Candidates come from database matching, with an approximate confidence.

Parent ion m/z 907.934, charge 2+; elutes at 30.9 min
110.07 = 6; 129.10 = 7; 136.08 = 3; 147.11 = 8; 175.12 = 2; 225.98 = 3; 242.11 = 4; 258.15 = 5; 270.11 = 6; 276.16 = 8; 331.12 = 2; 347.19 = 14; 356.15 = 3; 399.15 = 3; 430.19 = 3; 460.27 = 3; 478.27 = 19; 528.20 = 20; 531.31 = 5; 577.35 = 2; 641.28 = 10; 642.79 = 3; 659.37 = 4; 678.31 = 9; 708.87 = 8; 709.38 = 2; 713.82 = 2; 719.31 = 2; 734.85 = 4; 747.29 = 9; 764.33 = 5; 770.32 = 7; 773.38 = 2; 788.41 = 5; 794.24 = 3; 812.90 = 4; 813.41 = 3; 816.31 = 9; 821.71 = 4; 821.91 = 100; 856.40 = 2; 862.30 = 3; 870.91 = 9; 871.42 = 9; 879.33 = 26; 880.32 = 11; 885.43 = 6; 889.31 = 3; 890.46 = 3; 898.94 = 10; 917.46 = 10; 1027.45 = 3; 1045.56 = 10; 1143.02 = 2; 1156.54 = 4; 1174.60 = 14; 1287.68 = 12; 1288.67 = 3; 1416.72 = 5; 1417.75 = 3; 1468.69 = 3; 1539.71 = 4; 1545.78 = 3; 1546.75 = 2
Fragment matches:
129.10,y(1)-H2O+
147.11,y(1)+
242.11,a(2)+
258.15,y(2)-H2O+
270.11,b(2)+
276.16,y(2)+
347.19,y(3)+
399.15,b(3)+
528.20,b(4)+
531.31,y(5)+
641.28,b(5)+
642.79,b(10)++
659.37,y(6)+
678.31,b(11)++
708.87,y(12)++
734.85,b(12)++
770.32,b(6)+
773.38,y(13)++
788.41,y(7)+
812.90,y(14)-H2O++
813.41,y(14)-NH3++
821.91,y(14)++
898.94,prec-H2O++
917.46,y(8)+
1027.45,b(8)+
1045.56,y(9)+
1174.60,y(10)+
1287.68,y(11)+
1416.72,y(12)+
1468.69,b(12)+
1539.71,b(13)+
1545.78,y(13)+
Call: [+57.0215]-DPEEIEKEEQALAEK, probability 75%; D[+57.0215]PEEIEKEEQALAEK, probability 15%
The fragments leave the site open.
Neutral mass: 1813.853 Da

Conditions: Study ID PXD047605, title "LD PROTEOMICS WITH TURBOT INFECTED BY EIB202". The sample analysed here came from Scophthalmus maximus. Digested with trypsin. Fragmentation: HCD; instrument: Q Exactive HF.